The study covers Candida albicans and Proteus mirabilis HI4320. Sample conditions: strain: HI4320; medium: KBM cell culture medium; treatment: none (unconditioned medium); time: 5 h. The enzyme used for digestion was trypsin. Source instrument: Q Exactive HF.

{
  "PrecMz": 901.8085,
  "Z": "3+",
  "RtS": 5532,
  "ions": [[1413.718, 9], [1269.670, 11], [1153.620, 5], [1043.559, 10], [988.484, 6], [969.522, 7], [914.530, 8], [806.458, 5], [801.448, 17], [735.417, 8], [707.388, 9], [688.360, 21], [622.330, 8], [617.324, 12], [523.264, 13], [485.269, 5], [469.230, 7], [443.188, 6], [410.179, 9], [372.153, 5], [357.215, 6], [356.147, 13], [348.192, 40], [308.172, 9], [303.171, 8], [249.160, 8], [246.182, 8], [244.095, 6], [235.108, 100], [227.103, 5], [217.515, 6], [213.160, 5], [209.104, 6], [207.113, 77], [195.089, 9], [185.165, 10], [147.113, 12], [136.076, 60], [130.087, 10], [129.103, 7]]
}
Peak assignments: 147.113 is y1 +K, 246.182 is y2 +V, 617.324 is y5 +NEQ, 688.360 is y6 +A, 801.448 is y7 +L, 914.530 is y8 +I, 1043.559 is y9 +E, 1269.670 is y11 +PE, 1413.718 is y13 +GS, 235.108 is b2 +AY, 348.192 is b3 +I, 969.522 is b9, 485.269 is b9++, 1153.620 is b11 +IA, 129.103 is y1-H2O, 130.087 is y1-NH3, 357.215 is y3-NH3, 207.113 is a2, 185.165 is int(IV-CO), 195.089 is int(GH), 209.104 is int(AH), 213.160 is int(IV), 227.103 is int(PE), 244.095 is int(NE), 308.172 is int(GHL), 356.147 is int(PEE), 372.153 is int(NEQ), 410.179 is int(SQGH), 443.188 is int(ANEQ), 469.230 is int(PEEI), 136.076 is imm(Y)
Likeliest peptide: AYIVSQGHLIAHGSPEEILANEQVK (confidence 0.99)
Backbone bonds with an ion: 13 of 24; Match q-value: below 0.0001; Taxon: Proteus mirabilis; Measured neutral mass: 2702.404 Da